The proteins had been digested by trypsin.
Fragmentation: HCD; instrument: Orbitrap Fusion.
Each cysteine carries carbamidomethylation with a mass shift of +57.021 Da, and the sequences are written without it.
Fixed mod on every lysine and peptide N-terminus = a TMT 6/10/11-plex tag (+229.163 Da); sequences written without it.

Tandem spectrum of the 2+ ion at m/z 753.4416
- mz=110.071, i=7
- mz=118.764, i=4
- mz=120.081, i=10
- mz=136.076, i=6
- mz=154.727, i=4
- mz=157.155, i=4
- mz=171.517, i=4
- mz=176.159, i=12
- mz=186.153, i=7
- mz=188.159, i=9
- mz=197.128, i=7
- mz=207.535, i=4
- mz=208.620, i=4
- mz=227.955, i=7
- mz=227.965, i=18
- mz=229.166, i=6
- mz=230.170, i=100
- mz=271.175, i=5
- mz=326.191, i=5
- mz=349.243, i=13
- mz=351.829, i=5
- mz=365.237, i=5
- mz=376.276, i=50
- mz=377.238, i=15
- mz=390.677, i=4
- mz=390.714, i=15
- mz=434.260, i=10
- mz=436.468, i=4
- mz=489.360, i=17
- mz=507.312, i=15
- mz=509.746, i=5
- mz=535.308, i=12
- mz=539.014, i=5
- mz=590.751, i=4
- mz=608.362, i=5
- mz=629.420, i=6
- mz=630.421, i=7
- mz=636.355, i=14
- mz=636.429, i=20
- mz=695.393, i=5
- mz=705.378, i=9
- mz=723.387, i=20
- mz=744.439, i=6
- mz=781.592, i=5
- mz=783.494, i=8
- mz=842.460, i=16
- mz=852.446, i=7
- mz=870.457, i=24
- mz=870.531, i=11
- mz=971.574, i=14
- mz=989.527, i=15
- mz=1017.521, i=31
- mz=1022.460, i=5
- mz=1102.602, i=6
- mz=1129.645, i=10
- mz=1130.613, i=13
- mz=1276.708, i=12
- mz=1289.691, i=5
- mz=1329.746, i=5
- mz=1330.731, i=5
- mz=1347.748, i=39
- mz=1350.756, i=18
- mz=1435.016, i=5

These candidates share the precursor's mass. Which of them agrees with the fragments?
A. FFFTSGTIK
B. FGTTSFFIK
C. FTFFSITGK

B, which is FGTTSFFIK. Totals of matched b and y ions: 6 for A, 15 for B and 4 for C.

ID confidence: 0.99
Identified fragments: 376.276 -> y1, 489.360 -> y2, 636.429 -> y3, 783.494 -> y4, 870.531 -> y5, 971.574 -> y6, 1129.645 -> y8, 377.238 -> b1, 434.260 -> b2, 535.308 -> b3, 636.355 -> b4, 723.387 -> b5, 870.457 -> b6, 1017.521 -> b7, 1130.613 -> b8, 705.378 -> b5-18, 852.446 -> b6-18, 349.243 -> a1, 507.312 -> a3, 608.362 -> a4, 695.393 -> a5, 842.460 -> a6, 989.527 -> a7, 744.439 -> p-18^2, 120.081 -> imm F, 230.170 -> cleaved tag